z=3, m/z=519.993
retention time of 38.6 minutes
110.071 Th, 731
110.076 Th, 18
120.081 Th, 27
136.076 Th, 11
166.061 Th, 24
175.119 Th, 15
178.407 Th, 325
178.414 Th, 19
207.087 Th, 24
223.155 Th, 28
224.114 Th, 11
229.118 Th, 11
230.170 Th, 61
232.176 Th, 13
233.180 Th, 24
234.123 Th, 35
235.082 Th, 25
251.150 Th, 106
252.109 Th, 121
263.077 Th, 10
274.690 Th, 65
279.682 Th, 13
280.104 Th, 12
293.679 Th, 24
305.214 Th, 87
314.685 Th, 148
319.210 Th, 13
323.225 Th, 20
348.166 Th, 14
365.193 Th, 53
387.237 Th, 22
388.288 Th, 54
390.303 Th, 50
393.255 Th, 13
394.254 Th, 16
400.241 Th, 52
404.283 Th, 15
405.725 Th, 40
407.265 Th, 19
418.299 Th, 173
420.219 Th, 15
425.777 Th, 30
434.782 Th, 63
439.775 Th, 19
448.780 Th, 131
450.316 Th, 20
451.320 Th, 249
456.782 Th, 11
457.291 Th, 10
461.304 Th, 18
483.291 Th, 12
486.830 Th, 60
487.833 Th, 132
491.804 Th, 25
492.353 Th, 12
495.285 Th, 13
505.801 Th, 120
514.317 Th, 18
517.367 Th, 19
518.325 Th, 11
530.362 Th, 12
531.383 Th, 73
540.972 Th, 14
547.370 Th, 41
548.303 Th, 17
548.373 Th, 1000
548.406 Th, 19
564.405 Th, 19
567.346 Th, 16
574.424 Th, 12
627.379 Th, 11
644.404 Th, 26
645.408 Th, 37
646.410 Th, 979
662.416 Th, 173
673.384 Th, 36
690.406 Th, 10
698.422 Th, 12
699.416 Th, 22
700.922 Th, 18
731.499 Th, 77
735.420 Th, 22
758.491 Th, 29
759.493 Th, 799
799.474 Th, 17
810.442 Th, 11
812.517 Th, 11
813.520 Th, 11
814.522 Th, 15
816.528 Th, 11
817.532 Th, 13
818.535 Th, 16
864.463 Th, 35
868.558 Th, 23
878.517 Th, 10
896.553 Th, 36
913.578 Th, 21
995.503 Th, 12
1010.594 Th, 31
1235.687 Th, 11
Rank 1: [+304.2071]-LLDLHNPK[+304.2071]
Chance of being right: 99%
Close rivals: none
Modifications: a TMTpro tag on the N-terminus and a TMTpro tag on K8
Formula: C59[13C]14H122N14[15N]4O18
What each peak is:
110.07  imm H
223.16  internal LH-CO
224.11  internal HN-CO
229.12  internal LD
251.15  internal LH
252.11  internal HN
274.69  y2^2+
305.21  cleaved tag
365.19  internal LHN
390.30  a1
400.24  y4^2+
418.30  b1
439.78  b5-H2O^2+
448.78  b5^2+
451.32  y1
456.78  y5^2+
505.80  b6^2+
514.32  parent-NH3^3+
530.36  y2-H2O
531.38  b2
548.37  y2
644.40  y3-H2O
646.41  b3
662.42  y3
731.50  a4
759.49  b4
799.47  y4
868.56  a5
896.55  b5
1010.59  b6

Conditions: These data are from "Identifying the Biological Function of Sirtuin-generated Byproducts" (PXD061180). Sample organism: Homo sapiens. Conditions of this sample: strain: HCT116; material: cell lysate; extract: soluble fraction after 48-58 °C heat gradient; multiplexed treatments: water control, O-acetyl-ADP-ribose, ADP-ribose, nicotinamide, NAD, AMP (1 mM each). Cleavage enzyme: trypsin. Recorded with HCD fragmentation (instrument: Orbitrap Fusion Lumos).